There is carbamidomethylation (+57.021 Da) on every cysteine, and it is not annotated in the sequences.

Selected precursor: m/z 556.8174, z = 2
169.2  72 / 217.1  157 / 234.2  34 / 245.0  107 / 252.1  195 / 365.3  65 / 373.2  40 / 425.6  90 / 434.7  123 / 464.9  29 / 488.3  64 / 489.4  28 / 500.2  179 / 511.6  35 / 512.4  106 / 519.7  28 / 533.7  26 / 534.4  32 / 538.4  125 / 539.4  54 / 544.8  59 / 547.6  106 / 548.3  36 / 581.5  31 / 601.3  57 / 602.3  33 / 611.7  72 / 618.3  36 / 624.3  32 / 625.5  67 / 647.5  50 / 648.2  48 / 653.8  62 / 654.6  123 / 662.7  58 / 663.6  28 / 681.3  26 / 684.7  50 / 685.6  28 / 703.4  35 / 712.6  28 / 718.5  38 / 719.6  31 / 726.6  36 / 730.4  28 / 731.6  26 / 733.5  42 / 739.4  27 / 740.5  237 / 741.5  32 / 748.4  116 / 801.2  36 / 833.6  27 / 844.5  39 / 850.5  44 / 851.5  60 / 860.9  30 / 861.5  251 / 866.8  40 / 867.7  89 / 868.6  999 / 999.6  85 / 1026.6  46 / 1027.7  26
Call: IMQDIFIPK[Label:13C(6)15N(2)] (99%)
Modifications: a heavy SILAC label on K9 | Formula: C46[13C]6H85N9[15N]2O13S | Calculated monoisotopic mass: 1111.6191 Da | Share of listed intensity explained: 64% | Taxon: Staphylococcus aureus | Observed mass: 1111.620 Da
Fragment matches: 252.1: y2, 365.3: y3, 512.4: y4, 625.5: y5, 740.5: y6, 868.6: y7, 434.7: y7 2+, 999.6: y8, 500.2: y8 2+, 245.0: b2, 373.2: b3, 488.3: b4, 601.3: b5, 748.4: b6, 861.5: b7, 850.5: y7-H2O, 851.5: y7-NH3, 730.4: b6-H2O, 844.5: b7-NH3, 217.1: a2, 833.6: a7, 547.6: precursor-H2O 2+, 489.4: b4 isotope, 741.5: y6 isotope

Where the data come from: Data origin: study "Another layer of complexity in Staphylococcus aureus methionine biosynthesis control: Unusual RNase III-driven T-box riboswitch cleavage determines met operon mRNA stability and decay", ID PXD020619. The sample analysed here came from Staphylococcus aureus subsp. aureus str. Newman. Protease used: trypsin. Fragmentation was carried out by CID. Fragment masses are of low resolution, good to about 0.5 m/z.